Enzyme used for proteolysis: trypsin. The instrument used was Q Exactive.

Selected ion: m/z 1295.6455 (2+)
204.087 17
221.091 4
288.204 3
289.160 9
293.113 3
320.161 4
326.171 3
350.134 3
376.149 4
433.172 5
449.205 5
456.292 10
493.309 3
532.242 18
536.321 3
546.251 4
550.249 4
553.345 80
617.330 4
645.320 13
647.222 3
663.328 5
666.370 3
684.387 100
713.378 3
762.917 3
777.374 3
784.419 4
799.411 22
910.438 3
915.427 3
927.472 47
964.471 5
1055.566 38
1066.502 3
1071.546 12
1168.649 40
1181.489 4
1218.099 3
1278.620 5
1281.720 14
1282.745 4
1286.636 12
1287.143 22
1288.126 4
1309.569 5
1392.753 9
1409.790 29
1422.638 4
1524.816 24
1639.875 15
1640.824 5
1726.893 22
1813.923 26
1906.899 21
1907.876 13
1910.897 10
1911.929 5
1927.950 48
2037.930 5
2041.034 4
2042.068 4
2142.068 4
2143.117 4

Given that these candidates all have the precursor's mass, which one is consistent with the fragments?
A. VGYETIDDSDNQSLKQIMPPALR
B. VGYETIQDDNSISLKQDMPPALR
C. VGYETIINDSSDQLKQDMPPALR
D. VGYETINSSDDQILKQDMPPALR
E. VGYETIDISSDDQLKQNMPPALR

D, i.e. VGYETINSSDDQILKQDMPPALR. Matching b and y ions: 15 for A, 20 for B, 20 for C, 29 for D and 15 for E.

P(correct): 99%
Fragment ions:
mz,ion
221.09,GY internal
288.20,y2
293.11,YE internal
320.16,b3
350.13,GYE internal
449.21,b4
456.29,y4
532.24,b5-H2O
536.32,y5-NH3
550.25,b5
553.35,y5
645.32,b6-H2O
663.33,b6
684.39,y6
762.92,y13²⁺
777.37,b7
799.41,y7
910.44,y8-NH3
927.47,y8
964.47,y17²⁺
1055.57,y9
1071.55,y19²⁺
1168.65,y10
1181.49,b11
1281.72,y11
1286.64,p-H2O²⁺
1287.14,p-NH3²⁺
1309.57,b12
1392.75,y12-NH3
1409.79,y12
1422.64,b13
1524.82,y13
1726.89,y15
1813.92,y16
1906.90,b17
1927.95,y17
2037.93,b18
2041.03,y18
2142.07,y19